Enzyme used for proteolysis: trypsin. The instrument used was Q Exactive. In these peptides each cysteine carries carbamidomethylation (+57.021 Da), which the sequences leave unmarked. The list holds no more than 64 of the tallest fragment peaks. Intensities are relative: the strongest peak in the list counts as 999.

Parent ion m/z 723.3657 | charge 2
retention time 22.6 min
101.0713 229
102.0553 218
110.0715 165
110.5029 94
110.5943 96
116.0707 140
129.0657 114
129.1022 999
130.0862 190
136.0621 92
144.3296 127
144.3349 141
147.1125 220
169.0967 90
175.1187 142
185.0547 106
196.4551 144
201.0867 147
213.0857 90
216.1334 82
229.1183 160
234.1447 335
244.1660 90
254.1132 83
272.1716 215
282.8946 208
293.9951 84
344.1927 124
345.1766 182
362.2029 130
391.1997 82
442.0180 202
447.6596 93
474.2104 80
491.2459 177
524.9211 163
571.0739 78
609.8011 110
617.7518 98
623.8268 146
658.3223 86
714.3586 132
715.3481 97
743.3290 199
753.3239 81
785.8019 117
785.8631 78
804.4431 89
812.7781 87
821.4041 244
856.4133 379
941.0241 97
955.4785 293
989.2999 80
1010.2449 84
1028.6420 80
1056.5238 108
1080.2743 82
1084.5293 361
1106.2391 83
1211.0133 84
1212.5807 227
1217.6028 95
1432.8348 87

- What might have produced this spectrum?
  AEAARDEIVEQSK (99%)

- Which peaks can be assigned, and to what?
  101.0713: immonium Q, 102.0553: immonium E, 129.1022: y1-H2O+, 130.0862: y1-NH3+, 147.1125: y1+, 201.0867: b2+, 216.1334: y2-H2O+, 234.1447: y2+, 254.1132: b3-H2O+, 344.1927: y3-H2O+, 345.1766: y3-NH3+, 362.2029: y3+, 491.2459: y4+, 714.3586: p-H2O++, 743.3290: b7+, 856.4133: b8+, 955.4785: b9+, 1056.5238: a10+, 1084.5293: b10+, 1212.5807: b11+

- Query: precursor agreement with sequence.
  The deviation from the calculated m/z of 723.3652 is +0.7 ppm.